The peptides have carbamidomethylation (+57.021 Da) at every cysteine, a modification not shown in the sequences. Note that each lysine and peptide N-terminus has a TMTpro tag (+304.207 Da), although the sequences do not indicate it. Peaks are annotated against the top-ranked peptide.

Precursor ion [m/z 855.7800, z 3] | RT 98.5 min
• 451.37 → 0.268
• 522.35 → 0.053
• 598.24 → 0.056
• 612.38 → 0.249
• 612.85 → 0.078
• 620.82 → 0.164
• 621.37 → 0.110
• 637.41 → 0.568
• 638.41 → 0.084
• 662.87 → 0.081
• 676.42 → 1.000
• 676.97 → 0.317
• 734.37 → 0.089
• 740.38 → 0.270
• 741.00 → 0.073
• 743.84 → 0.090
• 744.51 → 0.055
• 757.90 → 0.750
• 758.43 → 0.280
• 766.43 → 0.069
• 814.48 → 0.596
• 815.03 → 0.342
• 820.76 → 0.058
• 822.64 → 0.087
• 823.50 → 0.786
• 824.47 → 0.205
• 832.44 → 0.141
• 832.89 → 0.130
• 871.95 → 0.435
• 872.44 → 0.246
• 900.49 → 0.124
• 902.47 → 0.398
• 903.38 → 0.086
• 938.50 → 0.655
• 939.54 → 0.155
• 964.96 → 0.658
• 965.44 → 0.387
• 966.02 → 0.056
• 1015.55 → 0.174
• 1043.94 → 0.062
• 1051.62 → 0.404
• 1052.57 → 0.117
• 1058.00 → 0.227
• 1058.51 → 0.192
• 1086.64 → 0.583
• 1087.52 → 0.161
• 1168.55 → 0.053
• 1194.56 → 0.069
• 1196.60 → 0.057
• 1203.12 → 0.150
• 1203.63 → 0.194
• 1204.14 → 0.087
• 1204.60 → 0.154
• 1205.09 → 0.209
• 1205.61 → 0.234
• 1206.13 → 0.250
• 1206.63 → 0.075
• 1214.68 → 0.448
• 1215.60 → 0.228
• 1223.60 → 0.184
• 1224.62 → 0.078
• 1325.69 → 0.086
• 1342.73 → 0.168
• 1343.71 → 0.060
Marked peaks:
451.37 y1
637.41 y2
766.43 y3
823.50 y4
938.50 y5
1051.62 y6
1214.68 y7
1342.73 y8
740.38 y9²⁺
832.44 y11²⁺
902.47 b5
1015.55 b6
1086.64 b7
1223.60 b8
612.38 b8²⁺
676.42 b9²⁺
757.90 b10²⁺
814.48 b11²⁺
871.95 b12²⁺
900.49 b13²⁺
964.96 b14²⁺
1058.00 b15²⁺
1196.60 y7-H2O
1325.69 y8-NH3
662.87 y8-H2O²⁺
522.35 b2-NH3
638.41 y2 iso1
824.47 y4 iso1
903.38 b5 iso1
939.54 y5 iso1
1052.57 y6 iso1
1215.60 y7 iso1
1224.62 b8 iso1
1343.71 y8 iso1
Suggested sequence: SFFTDLAHQYIDGEWK
Probability correct: 0.99
Other candidates: none close
Modifications: only the fixed ones
Monoisotopic mass: 2564.3197 Da
Error: -0.6 ppm
Share of listed intensity explained: 70%
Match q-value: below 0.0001
Source protein: Aldehyde dehydrogenase (KY5_4437, A0A291QDC7)

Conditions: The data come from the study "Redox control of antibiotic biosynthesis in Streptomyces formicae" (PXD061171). Species: Streptomyces formicae. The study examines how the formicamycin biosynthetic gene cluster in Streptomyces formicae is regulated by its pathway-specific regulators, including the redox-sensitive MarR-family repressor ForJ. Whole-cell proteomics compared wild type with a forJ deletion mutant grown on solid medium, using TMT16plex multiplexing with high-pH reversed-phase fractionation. Sample details: material: whole-cell biomass; medium: SFM agar; time: 5 days growth. For digestion, trypsin was used. Instrument: Orbitrap Eclipse, CID. MS2 resolution: low (0.5 m/z tolerance).